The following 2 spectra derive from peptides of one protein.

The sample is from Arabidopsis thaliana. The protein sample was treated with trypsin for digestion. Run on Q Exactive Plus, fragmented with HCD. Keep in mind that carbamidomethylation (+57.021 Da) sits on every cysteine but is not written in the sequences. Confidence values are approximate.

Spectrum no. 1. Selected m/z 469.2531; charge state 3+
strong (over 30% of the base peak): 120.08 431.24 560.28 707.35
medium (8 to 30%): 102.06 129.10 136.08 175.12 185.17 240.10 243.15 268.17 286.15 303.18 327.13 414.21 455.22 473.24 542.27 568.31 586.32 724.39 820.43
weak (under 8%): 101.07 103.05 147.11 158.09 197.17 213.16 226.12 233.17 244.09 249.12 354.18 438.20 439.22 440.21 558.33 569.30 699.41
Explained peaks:
  101.07 Q immonium
  102.06 E immonium
  120.08 F immonium
  158.09 y1-NH3
  175.12 y1
  226.12 b2-NH3
  243.15 b2
  244.09 int NE
  286.15 y2-NH3
  303.18 y2
  354.18 y5++
  414.21 y3-NH3
  431.24 y3
  455.22 b4-H2O
  473.24 b4
  542.27 y4-H2O
  558.33 a5
  560.28 y4
  568.31 b5-H2O
  586.32 b5
  699.41 b6
  707.35 y5
  820.43 y6
Candidates:
#1 KNETILFEQQR - confident, 99%

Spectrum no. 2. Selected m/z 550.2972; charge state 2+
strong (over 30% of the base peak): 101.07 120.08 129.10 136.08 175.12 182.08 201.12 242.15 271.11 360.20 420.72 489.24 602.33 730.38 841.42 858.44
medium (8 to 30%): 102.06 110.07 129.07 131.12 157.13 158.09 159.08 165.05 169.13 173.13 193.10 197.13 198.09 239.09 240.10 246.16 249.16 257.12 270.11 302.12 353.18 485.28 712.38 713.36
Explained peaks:
  101.07 a2
  102.06 E immonium
  129.07 b2
  158.09 y1-NH3
  175.12 y1
  242.15 b3
  246.16 y2
  257.12 int QQ
  353.18 b4-NH3
  360.20 y3
  420.72 y7-H2O++
  489.24 y4
  602.33 y5
  712.38 y6-H2O
  713.36 y6-NH3
  730.38 y6
  841.42 y7-NH3
  858.44 y7
Candidates:
#1 GAIQQLENAR - confident, 99%

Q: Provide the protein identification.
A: ATP synthase subunit b, chloroplastic (atpF, P56759).

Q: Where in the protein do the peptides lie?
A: GAIQQLENAR (73-82), KNETILFEQQR (125-135).

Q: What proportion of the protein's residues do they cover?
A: 21 of 184 residues covered (11%).